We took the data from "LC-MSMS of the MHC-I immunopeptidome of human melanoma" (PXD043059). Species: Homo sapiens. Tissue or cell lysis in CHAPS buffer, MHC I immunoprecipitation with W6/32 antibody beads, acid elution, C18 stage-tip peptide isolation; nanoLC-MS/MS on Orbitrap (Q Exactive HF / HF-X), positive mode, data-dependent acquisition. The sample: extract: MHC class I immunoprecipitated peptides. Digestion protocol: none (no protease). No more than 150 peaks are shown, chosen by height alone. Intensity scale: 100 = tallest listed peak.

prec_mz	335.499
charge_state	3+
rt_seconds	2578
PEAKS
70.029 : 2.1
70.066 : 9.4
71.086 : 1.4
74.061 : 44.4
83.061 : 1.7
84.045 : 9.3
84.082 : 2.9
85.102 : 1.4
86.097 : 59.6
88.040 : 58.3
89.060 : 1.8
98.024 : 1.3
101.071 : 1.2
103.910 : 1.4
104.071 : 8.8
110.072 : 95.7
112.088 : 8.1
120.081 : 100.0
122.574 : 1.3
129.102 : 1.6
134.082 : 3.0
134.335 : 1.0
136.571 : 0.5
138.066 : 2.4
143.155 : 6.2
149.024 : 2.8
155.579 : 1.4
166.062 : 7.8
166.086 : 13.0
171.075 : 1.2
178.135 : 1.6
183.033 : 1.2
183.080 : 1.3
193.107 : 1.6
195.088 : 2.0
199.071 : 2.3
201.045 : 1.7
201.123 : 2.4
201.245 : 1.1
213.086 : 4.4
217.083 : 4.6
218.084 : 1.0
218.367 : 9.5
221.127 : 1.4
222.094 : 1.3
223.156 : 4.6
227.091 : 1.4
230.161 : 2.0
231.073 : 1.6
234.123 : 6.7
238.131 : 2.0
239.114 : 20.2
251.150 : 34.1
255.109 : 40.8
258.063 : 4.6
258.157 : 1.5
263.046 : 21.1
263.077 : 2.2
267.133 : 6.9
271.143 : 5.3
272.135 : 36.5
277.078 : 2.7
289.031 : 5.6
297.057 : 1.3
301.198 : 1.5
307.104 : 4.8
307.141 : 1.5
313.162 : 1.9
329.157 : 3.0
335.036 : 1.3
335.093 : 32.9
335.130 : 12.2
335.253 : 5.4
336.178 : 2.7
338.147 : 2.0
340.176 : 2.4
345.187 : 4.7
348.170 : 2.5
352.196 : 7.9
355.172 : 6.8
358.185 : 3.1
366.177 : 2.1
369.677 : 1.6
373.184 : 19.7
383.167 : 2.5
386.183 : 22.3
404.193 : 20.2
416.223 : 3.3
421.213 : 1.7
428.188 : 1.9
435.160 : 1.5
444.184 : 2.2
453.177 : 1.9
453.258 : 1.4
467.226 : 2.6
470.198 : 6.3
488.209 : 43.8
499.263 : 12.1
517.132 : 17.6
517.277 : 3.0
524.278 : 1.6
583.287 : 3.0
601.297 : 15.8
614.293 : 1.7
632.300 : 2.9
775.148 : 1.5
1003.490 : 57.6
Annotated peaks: y1+ +F at 166.086 | y2+ +T at 267.133 | y3+ +H at 404.193 | y4+ +I at 517.277 | y5+ +D at 632.300 | b2+ +DR at 272.135 | b2++ at 136.571 | b3+ +T at 373.184 | b4+ +D at 488.209 | b5+ +I at 601.297 | b6++ +H at 369.677 | y3-H2O+ at 386.183 | y4-H2O+ at 499.263 | y5-H2O+ at 614.293 | b2-NH3+ at 255.109 | b3-H2O+ at 355.172 | b4-H2O+ at 470.198 | b5-H2O+ at 583.287 | a1+ at 88.040 | a3+ at 345.187 | internal TD-H2O at 199.071 | internal TD at 217.083 | internal IH-CO at 223.156 | internal RT-CO at 230.161 | internal HT at 239.114 | internal IH at 251.150 | internal RT at 258.157 | internal IHT at 352.196 | internal DIH at 366.177 | internal TDIH at 467.226 | Imm-T at 74.061 | Imm-L/I at 86.097 | Imm-H at 110.072 | Imm-R-NH3 at 112.088 | Imm-F at 120.081 | internal TD isotope at 218.084
ID: DRTDIHTF (99%)
Mods: none
Theoretical neutral mass: 1003.4723 Da
Backbone bonds with an ion: 6 of 7
From protein: 17-beta-hydroxysteroid dehydrogenase type 1 (HSD17B1, P14061)